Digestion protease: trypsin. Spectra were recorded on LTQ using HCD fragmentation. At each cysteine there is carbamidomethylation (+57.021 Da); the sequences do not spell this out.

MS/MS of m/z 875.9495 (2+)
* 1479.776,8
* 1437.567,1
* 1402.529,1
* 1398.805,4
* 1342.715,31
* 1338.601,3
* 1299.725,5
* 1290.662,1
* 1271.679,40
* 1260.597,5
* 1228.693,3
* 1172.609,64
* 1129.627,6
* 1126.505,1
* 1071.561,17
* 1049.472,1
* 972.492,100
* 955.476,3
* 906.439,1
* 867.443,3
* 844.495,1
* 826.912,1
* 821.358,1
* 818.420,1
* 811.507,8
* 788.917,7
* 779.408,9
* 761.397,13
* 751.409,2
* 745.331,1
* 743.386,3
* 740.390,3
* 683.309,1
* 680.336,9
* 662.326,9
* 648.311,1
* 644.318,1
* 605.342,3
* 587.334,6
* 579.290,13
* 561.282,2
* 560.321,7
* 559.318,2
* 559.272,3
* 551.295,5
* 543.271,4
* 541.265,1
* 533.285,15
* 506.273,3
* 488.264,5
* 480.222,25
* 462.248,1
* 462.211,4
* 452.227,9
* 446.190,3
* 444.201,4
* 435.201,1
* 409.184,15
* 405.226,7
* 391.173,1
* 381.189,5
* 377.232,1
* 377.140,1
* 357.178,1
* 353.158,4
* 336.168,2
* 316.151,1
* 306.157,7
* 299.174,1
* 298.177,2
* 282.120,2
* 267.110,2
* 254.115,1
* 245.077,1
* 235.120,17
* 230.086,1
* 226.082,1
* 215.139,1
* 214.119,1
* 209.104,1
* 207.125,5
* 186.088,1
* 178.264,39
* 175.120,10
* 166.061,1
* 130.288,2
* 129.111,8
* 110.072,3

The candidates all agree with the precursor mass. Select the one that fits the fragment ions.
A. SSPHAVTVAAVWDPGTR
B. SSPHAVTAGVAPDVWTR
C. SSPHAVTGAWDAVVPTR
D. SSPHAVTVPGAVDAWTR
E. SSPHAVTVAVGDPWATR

D; SSPHAVTVPGAVDAWTR. How many b and y ions does each candidate match? 14 for A, 13 for B, 12 for C, 18 for D and 16 for E.

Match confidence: 99%
Annotated peaks:
110.072 immonium H
175.120 y1
207.125 int. PH-CO
209.104 int. HA
235.120 int. PH
254.115 b3-H2O
298.177 int. TVP
306.157 int. PHA
357.178 int. AVDA
381.189 a4
391.173 b4-H2O
405.226 int. PHAV
409.184 b4
452.227 a5
462.211 b5-H2O
462.248 y3
480.222 b5
506.273 int. PHAVT
533.285 y4
551.295 a6
561.282 b6-H2O
579.290 b6
605.342 int. PHAVTV
648.311 y5
662.326 b7-H2O
680.336 b7
740.390 y14++
751.409 a8
761.397 b8-H2O
779.408 b8
788.917 y15++
818.420 y7
867.443 parent-NH3++
972.492 y9
1071.561 y10
1172.609 y11
1271.679 y12
1342.715 y13
1479.776 y14